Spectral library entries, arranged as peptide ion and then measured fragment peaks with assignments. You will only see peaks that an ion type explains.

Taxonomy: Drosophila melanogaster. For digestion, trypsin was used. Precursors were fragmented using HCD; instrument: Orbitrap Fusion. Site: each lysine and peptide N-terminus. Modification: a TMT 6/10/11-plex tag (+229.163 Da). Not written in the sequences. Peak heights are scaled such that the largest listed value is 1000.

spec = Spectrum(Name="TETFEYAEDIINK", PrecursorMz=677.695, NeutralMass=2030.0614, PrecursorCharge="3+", masses=[120.081,136.076,201.087,207.113,227.066,230.170,235.108,245.077,316.114,331.218,376.276,460.260,473.292,479.177,490.319,543.298,561.308,586.376,603.403,680.382,690.366,708.377,716.487,809.425,831.515,837.420,960.557,972.489,973.496,1000.483,1071.520,1315.590,1316.593], heights=[71,500,96,58,40,318,65,66,101,39,303,111,104,46,841,55,235,38,625,62,34,260,85,127,91,1000,36,57,64,255,85,165,243], assignment=["imm. F","imm. Y","int AE","int YA-CO","int ED-H2O","whole tag","int YA","int ED","int AED","b1","y1","b2","y2-NH3","int YAED","y2","b3-H2O","b3","y3-NH3","y3","a4","b4-H2O","b4","y4","a5","y5","b5","y6","a6","a6 iso1","b6","b7","b9","b9 iso1"])
Estimated probability: 0.99

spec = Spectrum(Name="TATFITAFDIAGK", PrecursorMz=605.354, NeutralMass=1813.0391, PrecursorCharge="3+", masses=[120.081,145.097,173.092,191.118,219.113,230.170,263.102,334.139,376.275,402.254,433.296,435.187,485.291,503.302,504.333,617.417,622.376,632.360,650.370,732.444,735.459,763.454,846.492,864.502,879.512,917.529,935.539,1197.633], heights=[273,44,79,48,46,204,88,74,171,69,1000,68,59,308,963,216,90,106,930,215,57,446,271,247,85,91,149,231], assignment=["imm. F","int AT-CO","int AT","int AF-CO","int AF","whole tag","int FD","int AFD","y1","b2","y2","int TAFD","b3-H2O","b3","y3","y4","a4","b4-H2O","b4","y5","a5","b5","b6-H2O","b6","y6","b7-H2O","b7","b9"])
Estimated probability: 0.99

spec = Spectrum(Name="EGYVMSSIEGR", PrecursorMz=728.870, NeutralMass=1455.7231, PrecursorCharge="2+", masses=[136.076,158.092,175.119,215.114,230.170,232.140,320.160,331.217,359.212,361.182,416.234,551.302,561.299,579.297,648.331,650.370,678.365,719.863,779.371,809.406,878.436,896.438,955.476,965.459,983.469,1041.501,1096.552,1098.523,1225.595], heights=[83,217,425,134,1000,808,79,278,307,80,228,286,80,583,129,135,788,149,240,337,258,267,109,328,420,110,78,520,128], assignment=["imm. Y","y1-NH3","y1","y2-NH3","whole tag","y2","int GYV","a1","b1","y3","b2","a3","y5","b3","y6","a4","b4","precursor-H2O++","y7","b5","y8","b6","a7","b7-H2O","b7","y9","b8","y10","b9"])
Estimated probability: 0.99